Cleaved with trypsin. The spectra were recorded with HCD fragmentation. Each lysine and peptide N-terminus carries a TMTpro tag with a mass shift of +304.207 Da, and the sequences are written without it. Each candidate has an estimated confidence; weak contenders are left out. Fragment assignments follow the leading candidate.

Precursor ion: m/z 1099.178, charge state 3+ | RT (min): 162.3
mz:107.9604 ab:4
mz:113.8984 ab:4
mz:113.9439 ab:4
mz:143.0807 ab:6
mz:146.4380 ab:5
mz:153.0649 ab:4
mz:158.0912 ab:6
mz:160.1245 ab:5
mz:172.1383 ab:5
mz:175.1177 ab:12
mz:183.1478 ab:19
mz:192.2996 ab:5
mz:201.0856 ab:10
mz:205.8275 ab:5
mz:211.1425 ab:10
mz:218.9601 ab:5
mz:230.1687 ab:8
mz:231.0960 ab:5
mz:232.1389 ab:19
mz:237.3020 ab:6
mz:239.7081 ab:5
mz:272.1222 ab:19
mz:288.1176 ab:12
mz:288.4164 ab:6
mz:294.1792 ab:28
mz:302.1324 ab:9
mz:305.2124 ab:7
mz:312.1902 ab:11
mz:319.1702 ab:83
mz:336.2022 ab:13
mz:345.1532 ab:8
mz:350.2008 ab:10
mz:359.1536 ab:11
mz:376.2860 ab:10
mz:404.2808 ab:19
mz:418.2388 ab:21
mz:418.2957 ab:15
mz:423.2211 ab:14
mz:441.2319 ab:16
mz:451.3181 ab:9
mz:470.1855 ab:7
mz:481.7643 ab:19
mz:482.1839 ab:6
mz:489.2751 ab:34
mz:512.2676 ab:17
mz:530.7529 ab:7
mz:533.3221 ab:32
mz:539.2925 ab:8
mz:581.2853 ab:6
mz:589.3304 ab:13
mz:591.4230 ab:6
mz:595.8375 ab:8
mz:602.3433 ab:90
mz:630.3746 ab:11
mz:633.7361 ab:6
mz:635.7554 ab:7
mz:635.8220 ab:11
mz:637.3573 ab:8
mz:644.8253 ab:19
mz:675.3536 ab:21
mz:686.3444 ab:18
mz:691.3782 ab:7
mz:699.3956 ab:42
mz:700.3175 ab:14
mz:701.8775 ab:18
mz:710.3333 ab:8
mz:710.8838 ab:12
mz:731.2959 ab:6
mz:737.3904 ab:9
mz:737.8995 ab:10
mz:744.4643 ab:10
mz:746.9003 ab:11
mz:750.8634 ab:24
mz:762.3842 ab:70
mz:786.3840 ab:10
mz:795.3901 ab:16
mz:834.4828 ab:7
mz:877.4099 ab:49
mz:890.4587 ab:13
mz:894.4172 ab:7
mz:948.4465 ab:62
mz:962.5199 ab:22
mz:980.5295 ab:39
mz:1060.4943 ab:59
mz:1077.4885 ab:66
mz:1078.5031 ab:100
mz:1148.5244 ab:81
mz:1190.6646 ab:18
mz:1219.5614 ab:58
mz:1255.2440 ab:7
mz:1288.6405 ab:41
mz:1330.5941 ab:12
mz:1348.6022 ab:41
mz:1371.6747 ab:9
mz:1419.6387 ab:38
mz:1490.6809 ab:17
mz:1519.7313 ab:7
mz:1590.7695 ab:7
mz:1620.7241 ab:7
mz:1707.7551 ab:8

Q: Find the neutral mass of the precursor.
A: 3294.512 Da, found by subtracting 1.00728 from the m/z and multiplying the difference by 3.

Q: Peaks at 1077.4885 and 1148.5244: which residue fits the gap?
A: The step is 71.0359; alanine (A) has residue mass 71.0371 and matches it.

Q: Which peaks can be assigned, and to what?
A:
- y1 +R, 175.1177
- y2 +G, 232.1389
- y3 +S, 319.1702
- y4 +V, 418.2388
- y5 +A, 489.2751
- y6 +W, 675.3536
- y7 +S, 762.3842
- y8 +D, 877.4099
- y9 +A, 948.4465
- y10 +E, 1077.4885
- y11 +A, 1148.5244
- y12 +A, 1219.5614
- y13 +E, 1348.6022
- y14 +A, 1419.6387
- y15 +A, 1490.6809
- b1 +L, 418.2957
- b2 +D, 533.3221
- b3 +S(+79.97), 700.3175
- b5 +PP, 894.4172
- b7 +PS, 1078.5031
- b9 +PI, 1288.6405
- y1-NH3, 158.0912
- y13-H2O, 1330.5941
- b3-H3PO4, 602.3433
- b4-H3PO4, 699.3956
- b7-H3PO4, 980.5295
- b7-H2O, 1060.4943
- b9-H3PO4, 1190.6646
- b10-H2O, 1371.6747
- internal AA, 143.0807
- internal PI-CO, 183.1478
- internal EA, 201.0856
- internal PI, 211.1425
- internal TE, 231.0960
- internal EAA, 272.1222
- internal EAS, 288.1176
- internal PIT-H2O, 294.1792
- internal TEA, 302.1324
- internal PIT, 312.1902
- internal SWA, 345.1532
- internal ASEA, 359.1536
- internal PITE, 441.2319
- internal PITEA, 512.2676
- internal PPPSPI, 589.3304
- cleaved tag, 305.2124

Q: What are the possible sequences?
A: LDS(+79.97)PPPSPITEASEAAEAAEADSWAVSGR
Confidence: secure
Alternative assignments: none in contention